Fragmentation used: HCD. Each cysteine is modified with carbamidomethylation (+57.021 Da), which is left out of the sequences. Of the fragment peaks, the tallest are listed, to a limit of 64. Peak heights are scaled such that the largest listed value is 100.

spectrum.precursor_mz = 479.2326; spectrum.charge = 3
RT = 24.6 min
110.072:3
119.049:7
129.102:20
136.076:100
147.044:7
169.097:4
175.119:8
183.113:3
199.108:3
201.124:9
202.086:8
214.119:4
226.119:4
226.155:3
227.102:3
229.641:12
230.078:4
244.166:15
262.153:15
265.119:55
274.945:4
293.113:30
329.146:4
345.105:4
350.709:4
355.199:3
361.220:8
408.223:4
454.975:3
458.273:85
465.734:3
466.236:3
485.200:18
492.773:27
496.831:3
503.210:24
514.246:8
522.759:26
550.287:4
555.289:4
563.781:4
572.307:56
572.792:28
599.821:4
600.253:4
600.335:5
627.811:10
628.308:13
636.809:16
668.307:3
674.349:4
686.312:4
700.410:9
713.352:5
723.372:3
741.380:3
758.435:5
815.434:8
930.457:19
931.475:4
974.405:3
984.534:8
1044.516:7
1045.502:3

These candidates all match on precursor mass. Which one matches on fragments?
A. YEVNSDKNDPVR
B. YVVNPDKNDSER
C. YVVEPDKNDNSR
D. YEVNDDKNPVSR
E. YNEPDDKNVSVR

Answer: D, YEVNDDKNPVSR. For the b and y ions, the match counts are 7 for A, 5 for B, 3 for C, 16 for D and 3 for E.

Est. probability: 0.99
Interpreted peaks: 136.08 = Imm-Y | 175.12 = y1 | 214.12 = VN internal | 229.64 = y4^2 | 230.08 = ND internal | 262.15 = y2 | 265.12 = a2 | 293.11 = b2 | 329.15 = VND internal | 345.11 = NDD internal | 350.71 = y6^2 | 361.22 = y3 | 408.22 = y7^2 | 458.27 = y4 | 465.73 = y8^2 | 466.24 = y8^2 isotope | 514.25 = y9-NH3^2 | 522.76 = y9^2 | 555.29 = y5-NH3 | 563.78 = y10-NH3^2 | 572.31 = y5 | 627.81 = y11-H2O^2 | 628.31 = y11-NH3^2 | 636.81 = y11^2 | 700.41 = y6 | 815.43 = y7 | 930.46 = y8 | 1044.52 = y9